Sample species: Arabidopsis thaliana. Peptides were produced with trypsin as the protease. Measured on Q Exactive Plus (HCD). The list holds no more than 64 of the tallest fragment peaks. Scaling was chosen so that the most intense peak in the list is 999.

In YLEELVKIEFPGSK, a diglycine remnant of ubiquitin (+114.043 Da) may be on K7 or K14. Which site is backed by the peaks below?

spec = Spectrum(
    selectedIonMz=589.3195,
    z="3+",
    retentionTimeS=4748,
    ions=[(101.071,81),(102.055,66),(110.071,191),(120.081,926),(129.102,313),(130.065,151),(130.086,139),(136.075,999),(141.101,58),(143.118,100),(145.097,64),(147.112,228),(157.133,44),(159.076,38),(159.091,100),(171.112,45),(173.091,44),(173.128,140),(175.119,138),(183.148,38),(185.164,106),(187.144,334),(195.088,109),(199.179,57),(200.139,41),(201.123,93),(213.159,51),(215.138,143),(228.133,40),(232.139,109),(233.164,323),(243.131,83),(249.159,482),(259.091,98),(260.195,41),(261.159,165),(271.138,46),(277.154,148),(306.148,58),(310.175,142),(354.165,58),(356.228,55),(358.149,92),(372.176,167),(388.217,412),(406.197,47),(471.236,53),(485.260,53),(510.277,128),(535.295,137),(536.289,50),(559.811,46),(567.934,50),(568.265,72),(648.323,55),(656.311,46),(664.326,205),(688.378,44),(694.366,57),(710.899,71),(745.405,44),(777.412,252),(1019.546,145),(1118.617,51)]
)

Ion evidence (y1 at 147.112, y4 at 388.217 and y7 at 777.412) fits K7, not K14. Assigned site K7: YLEELVK(gg)IEFPGSK.

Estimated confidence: 99%
Peak identities: imm E at 102.055, imm F at 120.081, y1-H2O at 129.102, y1-NH3 at 130.086, imm Y at 136.075, y1 at 147.112, internal-LV-CO at 185.164, internal-LV at 213.159, internal-LE-CO at 215.138, internal-LE at 243.131, a2 at 249.159, internal-EE at 259.091, b2 at 277.154, internal-LEE-H2O at 354.165, internal-K(gg)I at 356.228, internal-LEE at 372.176, y4 at 388.217, b3 at 406.197, internal-LEEL at 485.260, y8^2 at 510.277, y9^2 at 559.811, b5 at 648.323, y6 at 664.326, y7 at 777.412, y8 at 1019.546, y9 at 1118.617